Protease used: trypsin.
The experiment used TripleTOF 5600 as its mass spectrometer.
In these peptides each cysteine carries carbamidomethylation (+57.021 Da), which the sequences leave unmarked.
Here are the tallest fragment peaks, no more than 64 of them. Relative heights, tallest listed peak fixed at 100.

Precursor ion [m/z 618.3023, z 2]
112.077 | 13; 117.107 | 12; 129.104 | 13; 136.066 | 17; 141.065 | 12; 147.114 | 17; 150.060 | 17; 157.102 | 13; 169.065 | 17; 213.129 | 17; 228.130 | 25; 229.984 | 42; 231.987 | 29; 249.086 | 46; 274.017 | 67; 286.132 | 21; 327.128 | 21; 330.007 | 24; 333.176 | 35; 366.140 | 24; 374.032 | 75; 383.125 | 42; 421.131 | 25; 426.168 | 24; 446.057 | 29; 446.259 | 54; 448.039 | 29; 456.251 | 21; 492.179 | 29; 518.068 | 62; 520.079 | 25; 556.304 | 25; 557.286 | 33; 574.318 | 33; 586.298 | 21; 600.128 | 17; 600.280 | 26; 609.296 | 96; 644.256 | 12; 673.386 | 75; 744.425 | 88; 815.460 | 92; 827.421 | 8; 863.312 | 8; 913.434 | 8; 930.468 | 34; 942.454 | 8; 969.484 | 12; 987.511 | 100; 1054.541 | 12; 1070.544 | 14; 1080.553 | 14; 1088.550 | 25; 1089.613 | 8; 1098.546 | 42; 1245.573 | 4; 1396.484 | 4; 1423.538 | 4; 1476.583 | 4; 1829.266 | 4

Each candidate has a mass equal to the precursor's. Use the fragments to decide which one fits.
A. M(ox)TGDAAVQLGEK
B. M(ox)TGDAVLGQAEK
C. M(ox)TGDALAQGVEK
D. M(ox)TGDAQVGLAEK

Option A. Looking at matched b and y ions, we get 12 for A, 8 for B, 8 for C and 8 for D.

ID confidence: 99%
Annotation:
y(1) 147.114
y(3) 333.176
y(4) 446.259
y(5) 574.318
y(6) 673.386
y(7) 744.425
y(8) 815.460
y(10) 987.511
y(11) 1088.550
b(2) 249.086
b(4) 421.131
b(5) 492.179
y(5)-H2O 556.304
y(5)-NH3 557.286
y(10)-H2O 969.484
y(11)-H2O 1070.544
prec-CH4SO++ 586.298
prec-H2O++ 609.296